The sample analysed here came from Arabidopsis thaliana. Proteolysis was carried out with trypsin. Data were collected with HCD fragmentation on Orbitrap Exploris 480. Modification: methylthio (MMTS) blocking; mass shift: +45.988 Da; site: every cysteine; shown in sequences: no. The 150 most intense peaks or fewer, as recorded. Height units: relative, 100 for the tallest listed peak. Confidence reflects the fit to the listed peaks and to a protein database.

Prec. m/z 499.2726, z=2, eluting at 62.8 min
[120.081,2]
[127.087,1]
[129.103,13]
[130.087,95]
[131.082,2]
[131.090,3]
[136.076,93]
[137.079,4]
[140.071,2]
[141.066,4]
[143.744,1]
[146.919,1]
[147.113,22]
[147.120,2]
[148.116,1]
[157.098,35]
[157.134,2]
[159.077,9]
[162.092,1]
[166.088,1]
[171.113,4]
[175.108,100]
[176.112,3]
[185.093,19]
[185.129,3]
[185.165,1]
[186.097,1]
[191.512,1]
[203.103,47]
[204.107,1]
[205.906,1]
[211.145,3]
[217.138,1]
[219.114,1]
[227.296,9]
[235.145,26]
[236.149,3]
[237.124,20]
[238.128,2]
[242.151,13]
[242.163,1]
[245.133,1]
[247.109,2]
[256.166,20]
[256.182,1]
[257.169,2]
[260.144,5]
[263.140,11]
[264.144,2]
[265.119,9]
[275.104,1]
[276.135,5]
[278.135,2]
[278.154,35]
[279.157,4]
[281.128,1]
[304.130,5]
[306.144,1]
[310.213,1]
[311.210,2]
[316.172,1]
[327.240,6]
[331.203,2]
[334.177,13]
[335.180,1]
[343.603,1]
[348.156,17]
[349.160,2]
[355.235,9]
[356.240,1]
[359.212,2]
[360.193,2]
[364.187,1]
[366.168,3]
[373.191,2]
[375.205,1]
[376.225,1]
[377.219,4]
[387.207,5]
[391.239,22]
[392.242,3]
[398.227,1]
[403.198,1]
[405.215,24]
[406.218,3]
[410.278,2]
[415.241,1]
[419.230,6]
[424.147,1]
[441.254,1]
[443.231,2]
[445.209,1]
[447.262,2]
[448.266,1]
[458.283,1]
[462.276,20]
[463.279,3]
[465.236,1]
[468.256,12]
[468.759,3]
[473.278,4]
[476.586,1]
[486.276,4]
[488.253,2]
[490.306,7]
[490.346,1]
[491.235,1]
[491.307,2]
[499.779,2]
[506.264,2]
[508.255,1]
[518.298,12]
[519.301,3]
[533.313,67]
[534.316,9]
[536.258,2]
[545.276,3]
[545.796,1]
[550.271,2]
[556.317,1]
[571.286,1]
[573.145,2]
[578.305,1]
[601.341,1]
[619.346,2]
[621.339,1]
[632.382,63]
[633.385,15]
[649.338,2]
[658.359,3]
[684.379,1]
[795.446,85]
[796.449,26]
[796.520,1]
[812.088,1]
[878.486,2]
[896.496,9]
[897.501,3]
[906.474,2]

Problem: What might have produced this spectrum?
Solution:
- TTYVAALMK (99%)

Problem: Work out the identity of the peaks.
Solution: 147.113 (y1), 278.154 (y2), 391.239 (y3), 462.276 (y4), 533.313 (y5), 632.382 (y6), 795.446 (y7), 398.227 (y7^2+), 896.496 (y8), 203.103 (b2), 366.168 (b3), 465.236 (b4), 129.103 (y1-H2O), 130.087 (y1-NH3), 260.144 (y2-H2O), 878.486 (y8-H2O), 185.093 (b2-H2O), 348.156 (b3-H2O), 175.108 (a2), 157.134 (internal AL-CO), 171.113 (internal VA), 185.129 (internal AL), 217.138 (internal LM-CO), 235.145 (internal YV-CO), 237.124 (internal TY-CO), 242.151 (internal VAA), 245.133 (internal LM), 247.109 (internal TY-H2O), 256.166 (internal AAL), 263.140 (internal YV), 265.119 (internal TY), 316.172 (internal ALM), 334.177 (internal YVA), 355.235 (internal VAAL), 364.187 (internal TYV), 387.207 (internal AALM), 405.215 (internal YVAA), 136.076 (immonium Y), 131.090 (y1-NH3 M+1), 137.079 (immonium Y M+1), 148.116 (y1 M+1), 176.112 (a2 M+1), 186.097 (b2-H2O M+1), 204.107 (b2 M+1), 236.149 (internal YV-CO M+1), 238.128 (internal TY-CO M+1), 257.169 (internal AAL M+1), 264.144 (internal YV M+1), 279.157 (y2 M+1), 335.180 (internal YVA M+1), 349.160 (b3-H2O M+1), 356.240 (internal VAAL M+1), 392.242 (y3 M+1), 406.218 (internal YVAA M+1), 463.279 (y4 M+1), 534.316 (y5 M+1), 633.385 (y6 M+1), 796.449 (y7 M+1), 897.501 (y8 M+1)

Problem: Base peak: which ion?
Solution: You are looking at a2 at m/z 175.108, which corresponds to the first 2 residues (TT), charge 1+, minus CO.

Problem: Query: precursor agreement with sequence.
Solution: Expected m/z 499.2730; deviation -0.8 ppm.